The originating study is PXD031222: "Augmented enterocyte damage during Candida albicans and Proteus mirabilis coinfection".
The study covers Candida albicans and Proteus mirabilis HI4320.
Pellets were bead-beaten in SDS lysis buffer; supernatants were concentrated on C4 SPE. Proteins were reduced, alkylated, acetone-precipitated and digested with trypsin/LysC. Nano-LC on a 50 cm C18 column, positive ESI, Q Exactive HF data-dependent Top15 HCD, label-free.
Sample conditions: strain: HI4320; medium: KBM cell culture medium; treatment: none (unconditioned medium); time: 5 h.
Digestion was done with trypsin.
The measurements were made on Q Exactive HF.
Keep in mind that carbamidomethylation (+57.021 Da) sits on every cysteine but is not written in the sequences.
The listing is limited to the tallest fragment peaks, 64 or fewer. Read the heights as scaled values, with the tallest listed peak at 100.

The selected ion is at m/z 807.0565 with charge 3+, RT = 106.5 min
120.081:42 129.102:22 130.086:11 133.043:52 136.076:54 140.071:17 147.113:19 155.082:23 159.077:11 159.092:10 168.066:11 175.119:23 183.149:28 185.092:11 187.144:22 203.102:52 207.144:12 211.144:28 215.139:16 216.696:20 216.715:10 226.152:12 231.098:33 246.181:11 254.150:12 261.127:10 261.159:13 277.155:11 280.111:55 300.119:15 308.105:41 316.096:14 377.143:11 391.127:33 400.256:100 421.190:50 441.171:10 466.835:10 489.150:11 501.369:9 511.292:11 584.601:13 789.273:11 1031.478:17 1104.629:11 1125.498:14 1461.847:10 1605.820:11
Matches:
#1 TECFLYPILNHCAASNQPGVK: 0.90
Molecular formula: C106H163N29O32S2 | Calculated mass: 2418.1460 Da | Precursor mass error: +0.7 ppm | Share of listed intensity explained: 49% | Backbone bonds with an ion: 6 of 20 | Source protein: DNA helicase (PMI2478, B4EWU5) | Location: 108-128 | Protein's organism: Proteus mirabilis | Measured neutral mass: 2418.148 Da
Matched peaks:
120.081 42 Imm-F
129.102 22 y1-18
130.086 11 y1-17
133.043 52 Imm-C(cam)
136.076 54 Imm-Y
140.071 17 unassigned
147.113 19 y1
155.082 23 unassigned
159.077 11 unassigned
159.092 10 unassigned
168.066 11 unassigned
175.119 23 unassigned
183.149 28 unassigned
185.092 11 unassigned
187.144 22 unassigned
203.102 52 a2
207.144 12 unassigned
211.144 28 unassigned
215.139 16 unassigned
216.696 20 unassigned
216.715 10 unassigned
226.152 12 unassigned
231.098 33 b2
246.181 11 y2
254.150 12 int. PGV
261.127 10 unassigned
261.159 13 unassigned
277.155 11 unassigned
280.111 55 unassigned
300.119 15 unassigned
308.105 41 unassigned
316.096 14 unassigned
377.143 11 unassigned
391.127 33 b3
400.256 100 y4
421.190 50 int. CFL
441.171 10 unassigned
466.835 10 unassigned
489.150 11 unassigned
501.369 9 unassigned
511.292 11 y5-17
584.601 13 unassigned
789.273 11 unassigned
1031.478 17 unassigned
1104.629 11 unassigned
1125.498 14 unassigned
1461.847 10 unassigned
1605.820 11 y15